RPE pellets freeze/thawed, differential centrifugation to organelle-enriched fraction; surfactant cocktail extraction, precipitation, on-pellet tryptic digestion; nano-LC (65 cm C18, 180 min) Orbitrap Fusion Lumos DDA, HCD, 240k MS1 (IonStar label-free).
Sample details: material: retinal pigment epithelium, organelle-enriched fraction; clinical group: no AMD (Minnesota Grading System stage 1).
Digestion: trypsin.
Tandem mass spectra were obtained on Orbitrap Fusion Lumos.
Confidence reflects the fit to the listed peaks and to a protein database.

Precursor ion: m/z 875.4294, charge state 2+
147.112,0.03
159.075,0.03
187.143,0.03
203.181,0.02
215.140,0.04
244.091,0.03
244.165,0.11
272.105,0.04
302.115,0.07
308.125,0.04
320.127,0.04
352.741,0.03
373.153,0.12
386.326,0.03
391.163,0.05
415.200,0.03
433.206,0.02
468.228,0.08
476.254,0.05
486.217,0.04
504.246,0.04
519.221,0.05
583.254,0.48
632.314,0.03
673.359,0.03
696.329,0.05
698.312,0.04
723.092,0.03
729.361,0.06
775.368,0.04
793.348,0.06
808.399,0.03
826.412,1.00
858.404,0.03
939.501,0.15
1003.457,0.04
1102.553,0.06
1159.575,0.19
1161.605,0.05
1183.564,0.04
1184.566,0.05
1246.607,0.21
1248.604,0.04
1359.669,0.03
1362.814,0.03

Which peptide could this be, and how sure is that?
ASMTLSGYLPPLC[+57.0215]DPK - 99%

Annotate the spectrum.
y7 826.412, internal PPLC[+57.0215]D 583.254, y11 1246.607, y10 1159.575, y8 939.501, b4-H2O 373.153, y2 244.165, internal PPLC[+57.0215] 468.228, internal SMT-H2O 302.115, b8-H2O 793.348, y6 729.361, y9 1102.553, b4 391.163, y4 519.221, a5 476.254, b5 504.246, internal SGY 308.125, b3-H2O 272.105, internal SMT 320.127, internal TL 215.140, y7-H2O 808.399, internal TL-CO 187.143, y5 632.314, y1 147.112, b2 159.075, internal SMTL 433.206